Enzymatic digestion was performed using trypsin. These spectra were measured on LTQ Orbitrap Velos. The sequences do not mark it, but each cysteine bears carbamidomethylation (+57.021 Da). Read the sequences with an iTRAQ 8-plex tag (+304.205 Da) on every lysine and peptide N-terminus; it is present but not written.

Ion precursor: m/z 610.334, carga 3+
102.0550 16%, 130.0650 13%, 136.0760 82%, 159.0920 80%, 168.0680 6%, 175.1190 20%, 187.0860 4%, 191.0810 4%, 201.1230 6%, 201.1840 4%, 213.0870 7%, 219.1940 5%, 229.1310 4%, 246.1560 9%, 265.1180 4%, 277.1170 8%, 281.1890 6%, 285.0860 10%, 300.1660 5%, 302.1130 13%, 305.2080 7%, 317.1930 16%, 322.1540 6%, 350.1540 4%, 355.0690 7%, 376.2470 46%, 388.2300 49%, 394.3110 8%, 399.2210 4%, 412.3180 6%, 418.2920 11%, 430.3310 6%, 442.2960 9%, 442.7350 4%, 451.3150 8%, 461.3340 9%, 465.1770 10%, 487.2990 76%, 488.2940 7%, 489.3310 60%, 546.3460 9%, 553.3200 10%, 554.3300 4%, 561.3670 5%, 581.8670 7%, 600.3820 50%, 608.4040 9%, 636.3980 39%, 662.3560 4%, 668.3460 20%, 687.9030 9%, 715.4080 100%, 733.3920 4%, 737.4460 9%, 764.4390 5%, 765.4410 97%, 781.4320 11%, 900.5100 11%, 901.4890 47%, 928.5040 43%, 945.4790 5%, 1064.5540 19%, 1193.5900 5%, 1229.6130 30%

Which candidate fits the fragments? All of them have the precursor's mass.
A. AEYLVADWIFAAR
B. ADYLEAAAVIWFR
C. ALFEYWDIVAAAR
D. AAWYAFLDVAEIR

The answer is C. Matched b and y ion counts: 6 for A, 2 for B, 16 for C and 2 for D.

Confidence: confident
Labelled peaks: 175.1190 [y1], 246.1560 [y2], 317.1930 [y3], 388.2300 [y4], 487.2990 [y5], 600.3820 [y6], 715.4080 [y7], 901.4890 [y8], 1064.5540 [y9], 1193.5900 [y10], 376.2470 [b1], 489.3310 [b2], 636.3980 [b3], 765.4410 [b4], 928.5040 [b5], 1229.6130 [b7], 229.1310 [y2-NH3], 300.1660 [y3-NH3], 442.7350 [y8-NH3++], 461.3340 [a2], 608.4040 [a3], 737.4460 [a4], 900.5100 [a5], 277.1170 [int(FE)], 302.1130 [int(WD)], 399.2210 [int(DIVA)], 465.1770 [int(YWD)], 102.0550 [imm E], 136.0760 [imm Y], 159.0920 [imm W]